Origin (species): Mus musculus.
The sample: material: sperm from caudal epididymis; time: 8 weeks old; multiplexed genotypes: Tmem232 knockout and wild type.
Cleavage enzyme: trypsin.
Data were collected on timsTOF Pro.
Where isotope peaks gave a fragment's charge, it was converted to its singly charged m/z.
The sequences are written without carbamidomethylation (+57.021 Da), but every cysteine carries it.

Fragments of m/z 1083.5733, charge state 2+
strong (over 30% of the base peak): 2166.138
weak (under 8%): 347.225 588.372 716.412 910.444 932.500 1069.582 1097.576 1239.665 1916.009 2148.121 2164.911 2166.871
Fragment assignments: [(347.23, "y3"), (588.37, "y5"), (910.44, "b8-NH3"), (932.50, "y8"), (1069.58, "y9"), (1097.58, "b10"), (1239.67, "y11"), (1916.01, "b17-NH3"), (2166.14, "prec")]
Peptide call: IEELNTQVAVHSEQIQISK
Conf.: highly likely, 90%
Modified residues: none
Formula: C93H156N26O33
Theoretical neutral mass: 2165.1328 Da
Share of listed intensity explained: 91%
Bonds covered: 5 of 18
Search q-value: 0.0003
From protein: Keratin, type I cytoskeletal 19 (Krt19, P19001)
Residues: 278-296
Taxon: Mus musculus